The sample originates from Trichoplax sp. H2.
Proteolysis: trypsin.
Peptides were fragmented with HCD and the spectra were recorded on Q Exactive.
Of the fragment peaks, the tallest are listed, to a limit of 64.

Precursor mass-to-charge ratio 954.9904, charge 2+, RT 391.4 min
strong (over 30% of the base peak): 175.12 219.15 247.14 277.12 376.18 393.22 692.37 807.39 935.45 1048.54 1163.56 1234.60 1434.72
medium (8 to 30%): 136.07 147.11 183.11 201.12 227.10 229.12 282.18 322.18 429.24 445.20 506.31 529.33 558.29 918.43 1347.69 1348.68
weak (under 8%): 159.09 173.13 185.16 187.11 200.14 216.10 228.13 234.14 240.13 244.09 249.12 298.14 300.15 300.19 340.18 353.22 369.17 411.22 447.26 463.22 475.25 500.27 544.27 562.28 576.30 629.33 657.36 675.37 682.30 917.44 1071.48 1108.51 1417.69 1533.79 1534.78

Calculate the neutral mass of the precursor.
By the relation M = (m/z − 1.00728) × 2, M is 1907.966 Da.

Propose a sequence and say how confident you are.
VFEVSLADLQN[+0.9840]GEIAFR [0.99]

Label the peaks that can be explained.
ion	m/z
internal SL-CO	173.13
y1+	175.12
internal SL-H2O	183.11
internal VS	187.11
internal SL	201.12
internal QN[+0.9840]-CO	216.10
a2+	219.15
internal EV	229.12
internal QN[+0.9840]	244.09
b2+	247.14
internal FE-CO	249.12
internal FE	277.12
internal VSL-H2O	282.18
internal LAD	300.15
internal VSL	300.19
y2+	322.18
b3+	376.18
y3+	393.22
a4+	447.26
internal FEVS	463.22
b4+	475.25
y4+	506.31
b5-H2O+	544.27
b5+	562.28
b6-H2O+	657.36
b6+	675.37
y6+	692.37
y7+	807.39
y8-H2O+	917.44
y8-NH3+	918.43
y8+	935.45
y9+	1048.54
y10+	1163.56
y11+	1234.60
y12+	1347.69
y13-NH3+	1417.69
y13+	1434.72
y14+	1533.79
y14+ isotope	1534.78

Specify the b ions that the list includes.
b2, b3, b4, b5 and b6.

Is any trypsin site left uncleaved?
None.

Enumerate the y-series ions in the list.
y1, y2, y3, y4, y6, y7, y8, y9, y10, y11, y12, y13 and y14.